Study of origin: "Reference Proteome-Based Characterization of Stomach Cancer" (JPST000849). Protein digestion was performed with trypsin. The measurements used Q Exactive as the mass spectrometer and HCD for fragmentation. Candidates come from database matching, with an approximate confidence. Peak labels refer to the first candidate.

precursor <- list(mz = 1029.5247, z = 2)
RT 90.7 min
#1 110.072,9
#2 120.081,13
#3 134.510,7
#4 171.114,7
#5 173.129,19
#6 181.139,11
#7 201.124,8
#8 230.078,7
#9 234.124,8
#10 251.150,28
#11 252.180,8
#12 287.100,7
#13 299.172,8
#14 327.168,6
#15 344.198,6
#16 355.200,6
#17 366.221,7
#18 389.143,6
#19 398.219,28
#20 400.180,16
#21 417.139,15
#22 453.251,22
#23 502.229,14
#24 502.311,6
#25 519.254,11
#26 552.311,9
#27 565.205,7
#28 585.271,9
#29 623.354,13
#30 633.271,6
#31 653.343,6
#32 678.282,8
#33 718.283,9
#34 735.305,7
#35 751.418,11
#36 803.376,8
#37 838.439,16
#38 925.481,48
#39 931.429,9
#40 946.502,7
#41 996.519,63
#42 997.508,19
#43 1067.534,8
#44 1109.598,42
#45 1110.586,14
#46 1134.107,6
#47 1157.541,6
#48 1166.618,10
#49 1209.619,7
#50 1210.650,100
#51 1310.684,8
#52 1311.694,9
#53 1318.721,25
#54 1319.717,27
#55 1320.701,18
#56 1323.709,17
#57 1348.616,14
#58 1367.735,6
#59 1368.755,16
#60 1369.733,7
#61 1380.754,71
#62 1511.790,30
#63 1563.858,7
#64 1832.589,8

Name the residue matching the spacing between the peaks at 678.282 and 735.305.
A difference of 57.023 is observed; it matches glycine (G), residue mass 57.021.

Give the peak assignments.
- y1, 181.139
- y2, 252.180
- y3, 366.221
- y4, 453.251
- y5, 552.311
- y6, 623.354
- y7, 751.418
- y8, 838.439
- y9, 925.481
- y10, 996.519
- y11, 1109.598
- y12, 1210.650
- y13, 1323.709
- y14, 1380.754
- y15, 1511.790
- b2, 171.114
- b4, 400.180
- b6, 678.282
- b7, 735.305
- b7-NH3, 718.283
- b9-H2O, 931.429
- internal ND, 230.078
- internal GND, 287.100
- internal QAV, 299.172
- F immonium, 120.081

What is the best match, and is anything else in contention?
LGNDFMGITLASSQAVSNAR(+6.02) [0.99]

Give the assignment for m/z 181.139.
Identity of m/z 181.139: y1 - the last residue (R), charge 1+.

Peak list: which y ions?
y1, y2, y3, y4, y5, y6, y7, y8, y9, y10, y11, y12, y13, y14 and y15.